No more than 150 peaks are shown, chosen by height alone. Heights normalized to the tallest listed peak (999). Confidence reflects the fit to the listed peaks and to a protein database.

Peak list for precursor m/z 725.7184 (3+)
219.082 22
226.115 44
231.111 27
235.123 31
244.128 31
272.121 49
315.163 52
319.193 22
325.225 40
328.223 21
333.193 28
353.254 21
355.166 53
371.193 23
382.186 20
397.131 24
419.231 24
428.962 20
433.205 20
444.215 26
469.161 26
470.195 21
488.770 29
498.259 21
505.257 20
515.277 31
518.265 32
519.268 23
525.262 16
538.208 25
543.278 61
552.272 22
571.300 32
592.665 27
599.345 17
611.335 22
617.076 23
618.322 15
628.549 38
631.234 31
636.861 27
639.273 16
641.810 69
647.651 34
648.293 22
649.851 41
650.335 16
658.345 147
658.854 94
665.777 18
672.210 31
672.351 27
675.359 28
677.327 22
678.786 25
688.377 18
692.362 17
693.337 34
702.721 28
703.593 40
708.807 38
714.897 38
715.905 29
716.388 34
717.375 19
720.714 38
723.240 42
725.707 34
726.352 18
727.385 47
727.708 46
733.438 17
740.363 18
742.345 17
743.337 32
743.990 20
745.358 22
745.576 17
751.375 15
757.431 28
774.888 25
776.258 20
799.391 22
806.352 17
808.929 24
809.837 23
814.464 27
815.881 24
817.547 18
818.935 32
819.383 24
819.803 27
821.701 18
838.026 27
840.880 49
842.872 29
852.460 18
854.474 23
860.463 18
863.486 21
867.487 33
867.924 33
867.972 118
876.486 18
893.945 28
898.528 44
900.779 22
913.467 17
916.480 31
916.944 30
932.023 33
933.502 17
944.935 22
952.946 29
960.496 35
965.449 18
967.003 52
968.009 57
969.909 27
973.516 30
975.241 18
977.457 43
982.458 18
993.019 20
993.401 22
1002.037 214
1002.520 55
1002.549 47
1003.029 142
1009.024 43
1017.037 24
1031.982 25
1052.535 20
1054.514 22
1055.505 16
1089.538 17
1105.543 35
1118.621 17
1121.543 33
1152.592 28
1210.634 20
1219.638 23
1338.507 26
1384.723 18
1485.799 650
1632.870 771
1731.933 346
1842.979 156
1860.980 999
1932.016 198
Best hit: ATAAEVFGLPLETVTSEQRR
P(correct): 99%
Molecular formula: C94H155N27O32; Monoisotopic mass: 2174.1331 Da; Matched intensity: 53%; Protein's organism: Escherichia coli; Stretches of unproven order: P10-L11, T13-T15, S16-R20
Marked peaks:
m/z 226.115: b3-H2O+
m/z 244.128: b3+
m/z 272.121: int. AAE
m/z 315.163: b4+
m/z 371.193: int. AAEV
m/z 433.205: int. EVFG
m/z 444.215: b5+
m/z 488.770: y8++
m/z 525.262: b6-H2O+
m/z 543.278: b6+
m/z 571.300: y4-NH3+
m/z 649.851: y11-NH3++
m/z 658.345: y11++
m/z 675.359: y5+
m/z 714.897: y12++
m/z 860.463: b9+
m/z 993.019: y18-H2O++
m/z 1002.037: y18++
m/z 1052.535: y19++
m/z 1105.543: y9+
m/z 1485.799: y13+
m/z 1632.870: y14+
m/z 1731.933: y15+
m/z 1842.979: y16-H2O+
m/z 1860.980: y16+
m/z 1932.016: y17+

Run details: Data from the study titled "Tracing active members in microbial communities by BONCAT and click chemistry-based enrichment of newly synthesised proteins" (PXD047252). The study's record names Saccharomyces cerevisiae and Escherichia coli str. K-12 substr. W3110. Recorded for this sample: extract: newly synthesised protein eluate (amino acid-blocked streptavidin beads). Enzyme: trypsin. Source instrument: Bruker Daltonics timsTOF series.